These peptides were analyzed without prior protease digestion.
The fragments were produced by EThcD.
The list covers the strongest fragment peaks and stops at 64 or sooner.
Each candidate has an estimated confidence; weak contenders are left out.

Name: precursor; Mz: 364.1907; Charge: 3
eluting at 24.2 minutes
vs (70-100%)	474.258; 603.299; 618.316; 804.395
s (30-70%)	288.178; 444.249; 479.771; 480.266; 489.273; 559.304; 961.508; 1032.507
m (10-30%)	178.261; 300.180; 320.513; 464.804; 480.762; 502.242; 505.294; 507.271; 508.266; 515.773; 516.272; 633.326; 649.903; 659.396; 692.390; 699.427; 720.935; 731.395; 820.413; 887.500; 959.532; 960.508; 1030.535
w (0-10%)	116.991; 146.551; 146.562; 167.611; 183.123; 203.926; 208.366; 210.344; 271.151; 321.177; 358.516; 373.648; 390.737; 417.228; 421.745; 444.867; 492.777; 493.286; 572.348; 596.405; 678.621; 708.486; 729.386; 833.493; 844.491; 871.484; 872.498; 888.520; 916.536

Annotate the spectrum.
505.294 = y4+, 820.413 = y6+ +WE, 489.273 = z4+, 618.316 = z5+ +E, 804.395 = z6+ +W, 271.151 = b2+ +NR, 288.178 = c2+ +NR, 474.258 = c3+ +W, 603.299 = c4+ +E, 731.395 = c5+ +K, 887.500 = c6+ +R, 444.249 = c6++, 479.771 = c7++ +A, 961.508 = z7+H+, 358.516 = parent-NH3+++

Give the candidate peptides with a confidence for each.
* NRWEKRAM (almost certain, 99%)

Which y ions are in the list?
y4 and y6.